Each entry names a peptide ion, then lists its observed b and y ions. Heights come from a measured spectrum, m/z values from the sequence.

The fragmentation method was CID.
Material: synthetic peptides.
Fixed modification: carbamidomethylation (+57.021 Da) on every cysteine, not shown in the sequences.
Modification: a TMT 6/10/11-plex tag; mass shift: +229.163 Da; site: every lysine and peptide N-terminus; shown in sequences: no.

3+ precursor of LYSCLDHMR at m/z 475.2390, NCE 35
175.119;120 [y1]
222.113;280 [y3++]
279.626;90 [y4++]
306.159;290 [y2]
336.168;100 [y5++]
343.254;160 [b1]
416.184;120 [y6++]
443.218;729 [y3]
459.700;290 [y7++]
506.318;320 [b2]
541.231;100 [y8++]
558.245;999 [y4]
559.779;470 [b7++]
593.350;350 [b3]
625.299;80 [b8++]
671.329;360 [y5]
753.380;470 [b4]
831.360;50 [y6]
866.464;60 [b5]
918.392;20 [y7]
981.491;180 [b6]

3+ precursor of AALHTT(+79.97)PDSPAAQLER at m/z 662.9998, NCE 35
273.156;20 [y4++]
301.207;50 [b1]
304.162;40 [y2]
311.697;160 [b4++]
344.193;30 [y6++]
362.221;130 [b5++]
372.244;90 [b2]
392.719;30 [y7++]
417.246;60 [y3]
436.235;40 [y8++]
452.728;639 [b6++]
485.328;370 [b3]
493.749;30 [y9++]
501.255;170 [b7++]
542.275;290 [y10++]
545.304;70 [y4]
558.768;470 [b8++]
602.284;300 [b9++]
616.341;999 [y5]
622.387;300 [b4]
632.782;150 [y11++]
650.810;320 [b10++]
683.306;30 [y12++]
686.329;70 [b11++]
687.378;70 [y6]
721.848;50 [b12++]
723.435;70 [b5]
751.835;30 [y13++]
784.431;519 [y7]
785.877;230 [b13++]
808.377;40 [y14++]
842.419;40 [b14++]
843.896;30 [y15++]
871.463;539 [y8]
904.449;20 [b6]
906.940;120 [b15++]
986.490;60 [y9]
1083.543;799 [y10]
1116.529;20 [b8]

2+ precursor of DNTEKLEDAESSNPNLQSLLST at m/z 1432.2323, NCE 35
560.288;20 [b3]
689.330;100 [b4]
761.440;20 [y7]
845.930;30 [b11++]
875.483;10 [y8]
889.446;30 [b12++]
946.468;360 [b13++]
972.536;120 [y9]
994.994;120 [b14++]
1046.588;160 [b5]
1052.016;390 [b15++]
1086.579;60 [y10]
1088.071;10 [y18++]
1108.558;490 [b16++]
1159.672;130 [b6]
1172.587;879 [b17++]
1203.116;20 [y20++]
1216.103;440 [b18++]
1260.137;30 [y21++]
1260.643;60 [y12]
1272.645;509 [b19++]
1288.715;270 [b7]
1329.187;989 [b20++]
1372.703;200 [b21++]
1389.686;10 [y13]
1403.742;999 [b8]
1460.723;20 [y14]
1474.779;130 [b9]
1575.750;30 [y15]
1603.822;360 [b10]
1690.854;90 [b11]
1777.886;80 [b12]
1891.929;719 [b13]
1988.981;10 [b14]

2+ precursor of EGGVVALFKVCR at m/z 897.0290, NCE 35
359.213;360 [b1]
416.234;180 [b2]
434.218;150 [y3]
473.256;400 [b3]
526.318;30 [y6++]
561.836;20 [y7++]
572.324;709 [b4]
611.371;160 [y8++]
660.905;110 [y9++]
671.393;629 [b5]
680.424;480 [b9++]
689.416;110 [y10++]
717.926;999 [y11++]
729.958;200 [b10++]
742.430;619 [b6]
791.476;260 [y4]
809.973;360 [b11++]
855.514;390 [b7]
938.544;490 [y5]
1002.582;130 [b8]
1051.628;430 [y6]
1122.666;849 [y7]
1221.734;719 [y8]
1320.802;180 [y9]
1359.840;180 [b9]
1377.824;190 [y10]
1434.845;949 [y11]
1458.908;150 [b10]
1618.939;310 [b11]

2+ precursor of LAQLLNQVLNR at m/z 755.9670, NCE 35
289.162;50 [y2]
315.190;240 [y5++]
343.254;470 [b1]
402.246;100 [y3]
414.291;380 [b2]
501.314;110 [y4]
542.350;749 [b3]
629.373;130 [y5]
655.434;729 [b4]
743.416;270 [y6]
768.518;490 [b5]
856.500;589 [y7]
882.561;250 [b6]
969.584;500 [y8]
1010.620;340 [b7]
1097.643;490 [y9]
1109.688;330 [b8]
1168.680;999 [y10]
1222.772;180 [b9]
1336.815;200 [b10]

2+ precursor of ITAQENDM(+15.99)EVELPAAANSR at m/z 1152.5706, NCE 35
444.302;77 [b2]
643.398;154 [b4]
686.358;999 [y7]
772.440;154 [b5]
799.442;461 [y8]
886.483;77 [b6]
928.485;230 [y9]
1001.510;692 [b7]
1027.553;230 [y10]
1277.588;77 [b9]
1303.631;307 [y12]
1376.656;154 [b10]
1505.699;307 [b11]
1532.701;77 [y14]
1618.783;538 [b12]
1961.887;77 [y18]

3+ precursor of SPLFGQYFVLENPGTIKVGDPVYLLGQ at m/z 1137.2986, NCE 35
430.266;30 [y4]
527.339;10 [b3]
593.329;60 [y5]
674.407;20 [b4]
709.416;40 [y11++]
789.451;160 [y7]
816.482;20 [y13++]
844.993;10 [y14++]
859.488;40 [b6]
893.519;130 [y15++]
904.477;120 [y8]
950.541;60 [y16++]
961.499;200 [y9]
1015.062;40 [y17++]
1022.551;60 [b7]
1060.567;110 [y10]
1071.604;90 [y18++]
1121.138;20 [y19++]
1169.619;30 [b8]
1175.664;370 [b17++]
1194.672;40 [y20++]
1225.198;549 [b18++]
1253.709;579 [b19++]
1268.688;100 [b9]
1276.204;20 [y21++]
1311.223;999 [b20++]
1368.744;30 [y23++]
1381.772;40 [b10]
1409.283;260 [b22++]
1417.825;120 [y11]
1442.278;20 [y24++]
1490.815;280 [b23++]
1510.814;80 [b11]
1530.909;20 [y12]
1547.347;180 [y26++]
1603.899;40 [b25++]
1624.857;130 [b12]
1631.957;10 [y13]
1632.410;30 [b26++]
1786.031;30 [y15]
1900.074;10 [y16]
1993.063;10 [b16]

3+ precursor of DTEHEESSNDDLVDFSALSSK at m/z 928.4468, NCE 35
446.245;24 [b2]
485.719;73 [b6++]
529.235;24 [b7++]
550.340;49 [y3]
572.751;73 [b8++]
591.832;24 [y9++]
629.773;73 [b9++]
663.424;49 [y4]
687.286;171 [b10++]
705.888;24 [y11++]
763.401;73 [y12++]
820.422;73 [y13++]
821.493;49 [y6]
841.389;24 [b5]
863.938;122 [y14++]
907.454;146 [y15++]
908.390;585 [b14++]
968.561;804 [y7]
970.432;219 [b6]
971.976;97 [y16++]
1025.440;390 [b16++]
1036.497;49 [y17++]
1057.464;122 [b7]
1060.958;682 [b17++]
1083.588;999 [y8]
1105.026;97 [y18++]
1117.500;853 [b18++]
1144.496;73 [b8]
1161.016;512 [b19++]
1169.548;24 [y19++]
1182.657;366 [y9]
1204.532;439 [b20++]
1220.072;49 [y20++]
1258.538;49 [b9]
1295.741;146 [y10]
1373.565;73 [b10]
1410.768;73 [y11]
1488.592;49 [b11]
1525.795;49 [y12]
1601.677;49 [b12]
1700.745;122 [b13]
1815.772;24 [b14]

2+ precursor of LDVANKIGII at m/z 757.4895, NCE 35
343.254;70 [b1]
415.292;10 [y4]
458.281;340 [b2]
528.853;30 [y8++]
550.347;220 [b6++]
557.350;70 [b3]
586.366;30 [y9++]
606.889;430 [b7++]
628.387;90 [b4]
635.400;779 [b8++]
691.942;999 [b9++]
742.430;70 [b5]
772.549;40 [y5]
886.592;70 [y6]
957.629;100 [y7]
1056.698;250 [y8]
1099.688;10 [b6]
1171.725;100 [y9]
1212.772;10 [b7]

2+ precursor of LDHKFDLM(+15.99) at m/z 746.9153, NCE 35
343.254;30 [b1]
458.281;250 [b2]
476.803;50 [b4++]
550.337;50 [b5++]
595.340;20 [b3]
607.850;999 [b6++]
664.392;160 [b7++]
898.491;10 [y5]
1035.549;150 [y6]
1150.576;20 [y7]

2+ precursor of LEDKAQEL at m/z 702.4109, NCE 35
343.254;70 [b1]
466.766;20 [y6++]
472.297;210 [b2]
508.313;160 [b5++]
531.287;20 [y7++]
572.342;579 [b6++]
587.324;779 [b3]
636.864;999 [b7++]
817.498;559 [y5]
932.525;130 [y6]
944.582;20 [b4]
1015.619;30 [b5]
1061.568;120 [y7]
1143.677;20 [b6]

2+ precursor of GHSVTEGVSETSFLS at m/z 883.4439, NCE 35
424.251;19 [b2]
449.235;74 [b7++]
498.769;111 [b8++]
511.283;37 [b3]
542.285;37 [b9++]
554.282;37 [y5]
606.807;204 [b10++]
610.351;314 [b4]
657.330;389 [b11++]
683.325;943 [y6]
700.846;185 [b12++]
711.399;74 [b5]
770.357;74 [y7]
774.381;314 [b13++]
830.923;999 [b14++]
840.441;204 [b6]
897.463;37 [b7]
996.531;426 [b8]
1083.563;74 [b9]
1156.537;37 [y11]
1212.606;130 [b10]
1313.653;37 [b11]
1400.686;19 [b12]